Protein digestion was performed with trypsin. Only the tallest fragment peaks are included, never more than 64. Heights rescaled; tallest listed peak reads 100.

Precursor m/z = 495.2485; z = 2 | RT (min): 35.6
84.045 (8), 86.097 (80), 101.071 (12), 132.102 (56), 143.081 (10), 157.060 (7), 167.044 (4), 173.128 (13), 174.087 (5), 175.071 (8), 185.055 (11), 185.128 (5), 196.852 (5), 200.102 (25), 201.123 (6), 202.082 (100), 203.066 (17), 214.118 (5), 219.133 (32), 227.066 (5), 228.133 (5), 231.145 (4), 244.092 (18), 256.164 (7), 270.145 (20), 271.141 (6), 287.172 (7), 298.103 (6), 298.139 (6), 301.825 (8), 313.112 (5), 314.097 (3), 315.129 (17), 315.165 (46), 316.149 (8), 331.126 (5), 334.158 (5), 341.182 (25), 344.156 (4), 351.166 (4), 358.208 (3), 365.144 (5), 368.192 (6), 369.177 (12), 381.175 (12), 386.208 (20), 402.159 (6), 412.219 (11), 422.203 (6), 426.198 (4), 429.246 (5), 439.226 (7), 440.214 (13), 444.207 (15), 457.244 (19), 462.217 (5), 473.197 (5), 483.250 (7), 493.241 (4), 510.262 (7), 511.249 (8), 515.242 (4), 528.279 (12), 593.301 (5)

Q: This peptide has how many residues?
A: A total of 10 residues.

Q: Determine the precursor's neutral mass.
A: 988.482 Da [(m/z − 1.00728) × 2].

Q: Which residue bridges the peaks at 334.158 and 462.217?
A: Gap of 128.059 observed, consistent with residue mass 128.059 for glutamine (Q).

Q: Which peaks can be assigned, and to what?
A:
- y(1), 132.102
- y(2), 219.133
- y(3), 334.158
- y(4), 462.217
- b(2), 202.082
- b(3), 315.165
- b(4), 386.208
- b(5), 457.244
- b(6), 528.279
- y(2)-H2O, 201.123
- y(3)-H2O, 316.149
- y(4)-H2O, 444.207
- y(5)-H2O, 515.242
- b(2)-NH3, 185.055
- b(3)-NH3, 298.139
- b(4)-H2O, 368.192
- b(4)-NH3, 369.177
- b(5)-H2O, 439.226
- b(5)-NH3, 440.214
- b(6)-H2O, 510.262
- b(6)-NH3, 511.249
- a(2), 174.087
- a(3), 287.172
- a(4), 358.208
- a(5), 429.246
- int. AA, 143.081
- int. DS-CO, 175.071
- int. LA, 185.128
- int. AQ, 200.102
- int. DS, 203.066
- int. AAA, 214.118
- int. NL, 228.133
- int. QD, 244.092
- int. LAA, 256.164
- int. AAQ, 271.141
- int. QDS-H2O, 313.112
- int. AQD, 315.129
- int. QDS, 331.126
- int. AQDS, 402.159
- imm Q-NH3, 84.045
- imm L/I, 86.097
- imm Q, 101.071

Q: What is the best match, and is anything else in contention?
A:
- SNLAAAQDSI, probability 0.99

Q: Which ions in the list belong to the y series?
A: y1, y2, y3 and y4.

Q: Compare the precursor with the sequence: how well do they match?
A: Taking 495.2485 as the calculated m/z, the error equals -0.1 ppm.

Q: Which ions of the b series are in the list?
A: b2, b3, b4, b5 and b6.

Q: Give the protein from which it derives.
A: Stress-response A/B barrel domain-containing protein (SMACR_02890, A0A8S8ZNL7), residues 116 to 125.